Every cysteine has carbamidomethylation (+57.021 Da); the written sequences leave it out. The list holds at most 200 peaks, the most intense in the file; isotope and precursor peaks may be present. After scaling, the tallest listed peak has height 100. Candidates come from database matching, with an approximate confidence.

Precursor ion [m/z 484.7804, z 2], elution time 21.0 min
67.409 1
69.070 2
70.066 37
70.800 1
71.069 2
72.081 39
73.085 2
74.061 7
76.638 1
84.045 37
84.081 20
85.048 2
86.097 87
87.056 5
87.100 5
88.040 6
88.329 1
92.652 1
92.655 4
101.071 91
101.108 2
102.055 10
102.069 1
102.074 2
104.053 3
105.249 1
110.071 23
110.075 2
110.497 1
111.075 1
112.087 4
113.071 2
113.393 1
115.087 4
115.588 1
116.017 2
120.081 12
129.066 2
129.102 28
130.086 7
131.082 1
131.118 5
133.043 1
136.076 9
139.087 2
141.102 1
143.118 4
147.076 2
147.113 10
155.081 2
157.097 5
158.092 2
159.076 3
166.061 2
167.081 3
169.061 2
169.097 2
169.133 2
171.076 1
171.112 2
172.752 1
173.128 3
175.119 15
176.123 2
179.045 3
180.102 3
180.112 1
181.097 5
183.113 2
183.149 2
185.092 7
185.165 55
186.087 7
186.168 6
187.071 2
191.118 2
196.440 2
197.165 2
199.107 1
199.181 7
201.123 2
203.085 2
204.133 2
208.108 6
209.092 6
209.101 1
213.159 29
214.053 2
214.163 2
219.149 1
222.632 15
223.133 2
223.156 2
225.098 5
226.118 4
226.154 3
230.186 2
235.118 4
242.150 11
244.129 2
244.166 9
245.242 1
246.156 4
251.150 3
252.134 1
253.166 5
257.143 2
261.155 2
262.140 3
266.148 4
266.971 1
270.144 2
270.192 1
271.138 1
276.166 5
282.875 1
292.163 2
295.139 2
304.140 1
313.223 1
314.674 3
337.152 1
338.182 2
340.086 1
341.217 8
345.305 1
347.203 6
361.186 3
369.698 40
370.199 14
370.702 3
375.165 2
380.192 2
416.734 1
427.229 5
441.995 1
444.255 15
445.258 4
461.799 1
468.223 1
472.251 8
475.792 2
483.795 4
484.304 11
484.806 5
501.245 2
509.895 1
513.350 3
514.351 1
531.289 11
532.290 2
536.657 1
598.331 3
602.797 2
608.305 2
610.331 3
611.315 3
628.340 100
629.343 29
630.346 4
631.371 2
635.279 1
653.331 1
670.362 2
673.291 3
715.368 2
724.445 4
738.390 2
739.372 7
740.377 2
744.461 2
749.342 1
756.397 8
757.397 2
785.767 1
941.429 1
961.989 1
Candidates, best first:
1. VLQPSPATR (confident)
Mods: none | Elemental formula: C42H73N13O13 | Monoisotopic mass: 967.5451 Da | Intensity explained: 66% | From protein: Rab11 family-interacting protein 1-like (rab11fip1a, A0A671U9P5) | Residues: 816-824 | Species: Sparus aurata | Neutral mass: 967.546 Da
Interpreted peaks: [(175.12, "y1"), (276.17, "y2"), (347.20, "y3"), (444.26, "y4"), (222.63, "y4++"), (531.29, "y5"), (266.15, "y5++"), (628.34, "y6"), (314.67, "y6++"), (756.40, "y7"), (213.16, "b2"), (341.22, "b3"), (158.09, "y1-NH3"), (427.23, "y4-NH3"), (257.14, "y5-H2O++"), (610.33, "y6-H2O"), (611.32, "y6-NH3"), (738.39, "y7-H2O"), (739.37, "y7-NH3"), (369.70, "y7-H2O++"), (185.17, "a2"), (313.22, "a3"), (141.10, "internal PA-CO"), (157.10, "internal PS-CO"), (167.08, "internal PS-H2O"), (169.10, "internal PA"), (185.09, "internal PS"), (226.12, "internal QP"), (242.15, "internal LQ"), (252.13, "internal PAT-H2O"), (270.14, "internal PAT"), (70.07, "P immonium"), (72.08, "V immonium"), (74.06, "T immonium"), (84.05, "Q-NH3 immonium"), (86.10, "L/I immonium"), (101.07, "Q immonium"), (112.09, "R-NH3 immonium"), (71.07, "P immonium isotope"), (73.09, "V immonium isotope"), (85.05, "Q-NH3 immonium isotope"), (87.10, "L/I immonium isotope"), (176.12, "y1 isotope"), (186.17, "a2 isotope"), (214.16, "b2 isotope"), (223.13, "y4++ isotope"), (370.20, "y7-H2O++ isotope"), (370.70, "y7-H2O++ 2nd isotope"), (445.26, "y4 isotope"), (532.29, "y5 isotope"), (629.34, "y6 isotope"), (630.35, "y6 2nd isotope"), (740.38, "y7-NH3 isotope"), (757.40, "y7 isotope")]

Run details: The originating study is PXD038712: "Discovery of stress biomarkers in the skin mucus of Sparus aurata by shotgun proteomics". Species of origin: Sparus aurata. Experimental condition: material: skin mucus; treatment: hypoxia. Protease: trypsin. What were the spectra measured on? Q Exactive.